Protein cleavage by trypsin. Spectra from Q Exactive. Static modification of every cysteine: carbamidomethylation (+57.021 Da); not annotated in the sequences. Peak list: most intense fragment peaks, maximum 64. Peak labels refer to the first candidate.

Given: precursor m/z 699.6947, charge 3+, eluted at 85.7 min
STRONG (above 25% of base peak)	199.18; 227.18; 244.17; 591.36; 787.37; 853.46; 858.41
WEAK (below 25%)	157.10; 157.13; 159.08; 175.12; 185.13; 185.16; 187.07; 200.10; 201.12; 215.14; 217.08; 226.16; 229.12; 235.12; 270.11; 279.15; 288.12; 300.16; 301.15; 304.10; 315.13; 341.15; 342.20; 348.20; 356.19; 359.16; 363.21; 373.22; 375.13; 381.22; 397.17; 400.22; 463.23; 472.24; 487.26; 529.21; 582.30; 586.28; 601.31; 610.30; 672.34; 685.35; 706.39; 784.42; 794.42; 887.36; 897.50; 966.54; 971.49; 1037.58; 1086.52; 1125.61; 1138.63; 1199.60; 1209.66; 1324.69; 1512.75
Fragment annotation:
199.18: a2
200.10: internal-AAG
226.16: y2-H2O
227.18: b2
244.17: y2
270.11: internal-TDA-H2O
288.12: internal-TDA
304.10: internal-GMD
315.13: internal-DAAG
348.20: internal-PIH
359.16: internal-TDAA
363.21: y3-H2O
375.13: internal-AGMD
381.22: y3
463.23: internal-DPIH
591.36: y5
706.39: y6
853.46: y7
966.54: y8
1037.58: y9
1138.63: y10
1209.66: y11
1324.69: y12
1512.75: y14
Peptide call: LITDAAGMDATALFDPIHPK (near certain, 99%)
PTMs: none | Error: +0.5 ppm | Explained intensity: 52% | Backbone bonds with an ion: 12 of 19 | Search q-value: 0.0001 | Residues the ladder does not order: T3-A6, G7-M8, P16-I17, P19-K20